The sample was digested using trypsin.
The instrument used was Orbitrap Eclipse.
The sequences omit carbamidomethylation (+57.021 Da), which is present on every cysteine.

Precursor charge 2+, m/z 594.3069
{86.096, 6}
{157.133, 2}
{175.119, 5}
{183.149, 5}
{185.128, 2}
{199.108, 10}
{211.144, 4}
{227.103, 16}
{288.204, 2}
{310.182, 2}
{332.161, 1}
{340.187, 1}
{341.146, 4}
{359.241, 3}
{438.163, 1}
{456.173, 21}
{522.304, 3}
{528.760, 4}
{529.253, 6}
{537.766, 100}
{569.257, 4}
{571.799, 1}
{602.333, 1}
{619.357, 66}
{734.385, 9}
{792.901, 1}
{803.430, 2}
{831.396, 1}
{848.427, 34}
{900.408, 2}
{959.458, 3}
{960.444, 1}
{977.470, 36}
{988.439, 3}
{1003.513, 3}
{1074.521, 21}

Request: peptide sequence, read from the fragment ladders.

Since the precursor at m/z 594.3069 has charge 2+, its neutral mass is 1186.599 Da.

Here is the y series, read from the C-terminus and starting from water plus a proton (19.018):
y1 175.119: +156.101 = R
y2 288.204: +113.085 = L/I
y3 359.241: +71.037 = A
y4 522.304: +163.063 = Y
y5 619.357: +97.053 = P
y6 734.385: +115.028 = D
y7 848.427: +114.042 = N
y8 977.470: +129.043 = E
y9 1074.521: +97.051 = P
Last y ion to whole peptide (MH+): 113.09 = L/I

b series, N-terminal end first, starting from the mass of a proton (1.007):
b2 211.144: +210.137 = a gap that could be L/I + P
b3 340.187: +129.043 = E
b5 569.257: +229.070 = a gap that could be D + N
b(n) 900.408: +331.151 = an unresolved gap
Remaining mass between the last b ion and MH+ - H2O: 269.19 = a gap that could be L/I + R

The peptide comes out as IPENDPYALR, calculated mass 1186.598 Da. Caveat: nothing in these steps tells L from I.

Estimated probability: 0.99
Assignments: y1 (175.119), y2 (288.204), y3 (359.241), y4 (522.304), y5 (619.357), y5 2+ (310.182), y6 (734.385), y7 (848.427), y8 (977.470), y9 (1074.521), y9 2+ (537.766), b2 (211.144), b3 (340.187), b5 (569.257), b8 (900.408), y5-NH3 (602.333), y7-NH3 (831.396), y8-H2O (959.458), y8-NH3 (960.444), y9-H2O 2+ (528.760), y9-NH3 2+ (529.253), a2 (183.149), internal AL-CO (157.133), internal AL (185.128), internal PE-CO (199.108), internal PE (227.103), internal PYA (332.161), internal PEN (341.146), internal PEND (456.173), imm L/I (86.096)